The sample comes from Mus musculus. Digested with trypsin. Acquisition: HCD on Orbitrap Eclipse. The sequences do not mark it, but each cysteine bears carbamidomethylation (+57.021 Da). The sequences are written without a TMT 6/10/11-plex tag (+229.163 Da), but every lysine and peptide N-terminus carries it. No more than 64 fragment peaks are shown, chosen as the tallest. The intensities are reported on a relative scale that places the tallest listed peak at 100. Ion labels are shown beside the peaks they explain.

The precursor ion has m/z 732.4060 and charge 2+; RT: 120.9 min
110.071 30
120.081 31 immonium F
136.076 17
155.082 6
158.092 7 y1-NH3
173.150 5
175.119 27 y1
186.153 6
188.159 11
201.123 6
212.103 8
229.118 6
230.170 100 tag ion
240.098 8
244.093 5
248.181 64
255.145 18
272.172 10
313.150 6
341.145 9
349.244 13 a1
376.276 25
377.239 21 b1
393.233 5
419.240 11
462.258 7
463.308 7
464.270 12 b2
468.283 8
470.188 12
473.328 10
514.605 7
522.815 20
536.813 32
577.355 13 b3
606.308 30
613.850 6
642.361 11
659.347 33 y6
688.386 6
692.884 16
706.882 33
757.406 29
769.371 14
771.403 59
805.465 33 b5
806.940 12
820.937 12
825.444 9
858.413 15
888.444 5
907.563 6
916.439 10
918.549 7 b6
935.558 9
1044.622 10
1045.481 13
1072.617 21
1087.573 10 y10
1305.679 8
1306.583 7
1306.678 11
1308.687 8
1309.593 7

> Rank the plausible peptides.
FSLIDLAGNER
Est. probability: 0.99
Not ruled out: none close